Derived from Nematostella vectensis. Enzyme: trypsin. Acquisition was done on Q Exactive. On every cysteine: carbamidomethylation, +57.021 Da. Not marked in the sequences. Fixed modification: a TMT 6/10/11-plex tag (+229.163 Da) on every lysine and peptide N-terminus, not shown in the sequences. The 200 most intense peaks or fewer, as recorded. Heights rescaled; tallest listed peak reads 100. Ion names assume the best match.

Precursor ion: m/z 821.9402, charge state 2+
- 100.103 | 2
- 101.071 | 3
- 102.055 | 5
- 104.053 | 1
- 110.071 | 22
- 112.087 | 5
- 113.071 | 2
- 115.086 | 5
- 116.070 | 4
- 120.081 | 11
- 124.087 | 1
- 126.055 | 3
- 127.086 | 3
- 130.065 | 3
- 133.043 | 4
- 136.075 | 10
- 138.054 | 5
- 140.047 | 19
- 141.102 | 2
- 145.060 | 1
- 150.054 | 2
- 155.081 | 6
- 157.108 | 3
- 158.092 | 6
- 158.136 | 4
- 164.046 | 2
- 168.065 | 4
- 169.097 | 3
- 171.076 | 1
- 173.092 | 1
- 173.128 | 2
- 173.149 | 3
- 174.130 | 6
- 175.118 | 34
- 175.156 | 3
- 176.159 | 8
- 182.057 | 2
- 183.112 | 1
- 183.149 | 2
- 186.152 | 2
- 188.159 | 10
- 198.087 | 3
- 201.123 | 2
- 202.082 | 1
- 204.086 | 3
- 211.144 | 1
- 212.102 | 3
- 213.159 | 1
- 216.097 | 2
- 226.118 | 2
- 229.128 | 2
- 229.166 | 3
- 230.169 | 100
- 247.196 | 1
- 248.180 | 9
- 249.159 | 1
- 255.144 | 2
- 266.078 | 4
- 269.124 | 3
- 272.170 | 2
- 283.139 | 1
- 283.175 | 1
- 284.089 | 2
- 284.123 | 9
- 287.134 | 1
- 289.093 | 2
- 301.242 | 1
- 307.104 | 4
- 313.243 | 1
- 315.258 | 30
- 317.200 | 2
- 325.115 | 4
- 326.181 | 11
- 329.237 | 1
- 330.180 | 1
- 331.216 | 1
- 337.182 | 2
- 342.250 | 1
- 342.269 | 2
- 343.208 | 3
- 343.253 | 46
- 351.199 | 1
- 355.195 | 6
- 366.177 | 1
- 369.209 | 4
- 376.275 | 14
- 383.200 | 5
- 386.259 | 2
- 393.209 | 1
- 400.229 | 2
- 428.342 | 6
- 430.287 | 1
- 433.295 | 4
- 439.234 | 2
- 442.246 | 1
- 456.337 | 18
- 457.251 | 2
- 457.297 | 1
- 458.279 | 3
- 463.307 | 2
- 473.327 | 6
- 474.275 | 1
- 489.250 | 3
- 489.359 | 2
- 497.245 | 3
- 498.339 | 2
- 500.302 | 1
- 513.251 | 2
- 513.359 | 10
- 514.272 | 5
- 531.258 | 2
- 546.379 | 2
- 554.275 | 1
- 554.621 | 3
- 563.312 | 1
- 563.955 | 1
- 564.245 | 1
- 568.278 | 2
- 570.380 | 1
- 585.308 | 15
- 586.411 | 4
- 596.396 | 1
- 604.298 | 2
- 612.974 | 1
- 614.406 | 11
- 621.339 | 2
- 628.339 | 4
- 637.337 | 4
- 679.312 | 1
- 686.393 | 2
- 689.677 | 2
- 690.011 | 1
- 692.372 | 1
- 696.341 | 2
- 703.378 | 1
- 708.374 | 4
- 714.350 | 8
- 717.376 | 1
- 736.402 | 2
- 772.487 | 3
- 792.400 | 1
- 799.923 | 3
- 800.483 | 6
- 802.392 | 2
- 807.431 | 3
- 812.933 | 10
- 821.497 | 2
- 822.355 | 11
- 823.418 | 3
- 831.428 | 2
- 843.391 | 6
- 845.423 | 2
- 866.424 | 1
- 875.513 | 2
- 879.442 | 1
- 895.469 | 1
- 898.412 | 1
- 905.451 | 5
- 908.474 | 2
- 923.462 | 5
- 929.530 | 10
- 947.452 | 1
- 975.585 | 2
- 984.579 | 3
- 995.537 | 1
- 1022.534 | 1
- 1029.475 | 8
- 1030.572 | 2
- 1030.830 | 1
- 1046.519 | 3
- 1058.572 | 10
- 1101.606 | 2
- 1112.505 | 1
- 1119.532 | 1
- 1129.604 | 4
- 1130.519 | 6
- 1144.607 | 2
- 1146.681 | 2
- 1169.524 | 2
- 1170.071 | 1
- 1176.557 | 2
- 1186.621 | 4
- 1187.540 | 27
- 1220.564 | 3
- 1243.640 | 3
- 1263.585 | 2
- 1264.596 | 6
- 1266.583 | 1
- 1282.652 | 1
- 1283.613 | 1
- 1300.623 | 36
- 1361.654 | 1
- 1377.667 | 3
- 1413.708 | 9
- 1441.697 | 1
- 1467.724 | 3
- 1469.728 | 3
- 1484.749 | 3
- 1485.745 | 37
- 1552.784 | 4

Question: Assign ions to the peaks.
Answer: y(1)+ = 175.118; y(3)+ = 343.208; y(4)+ = 400.229; y(5)+ = 457.251; y(6)+ = 514.272; y(7)+ = 585.308; y(8)+ = 714.350; y(9)+ = 843.391; y(10)+ = 1029.475; y(11)+ = 1130.519; y(12)+ = 1187.540; y(13)+ = 1300.623; b(1)+ = 343.253; b(2)+ = 456.337; b(3)+ = 513.359; b(4)+ = 614.406; b(5)+ = 800.483; b(6)+ = 929.530; b(7)+ = 1058.572; b(8)+ = 1129.604; b(9)+ = 1186.621; b(10)+ = 1243.640; y(1)-H2O+ = 157.108; y(1)-NH3+ = 158.092; y(2)-NH3+ = 229.128; y(3)-NH3+ = 326.181; y(4)-NH3+ = 383.200; y(6)-NH3+ = 497.245; y(7)-NH3+ = 568.278; y(8)-H2O+ = 696.341; y(11)-H2O+ = 1112.505; y(12)-H2O+ = 1169.524; b(4)-H2O+ = 596.396; b(11)-H2O+ = 1282.652; a(1)+ = 315.258; a(2)+ = 428.342; a(4)+ = 586.411; a(5)+ = 772.487; a(7)+ = 1030.572; a(8)+ = 1101.606; parent-H2O++ = 812.933; int(GP-CO) = 127.086; int(PA-CO) = 141.102; int(GP) = 155.081; int(PA) = 169.097; int(GGP) = 212.102; int(GPA) = 226.118; int(GGGP) = 269.124; int(GGPA) = 283.139; imm(E) = 102.055; imm(R-NH3) = 112.087; cleaved tag = 230.169

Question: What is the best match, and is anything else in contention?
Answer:
1. LLGTWEEAGGGPAR: 99%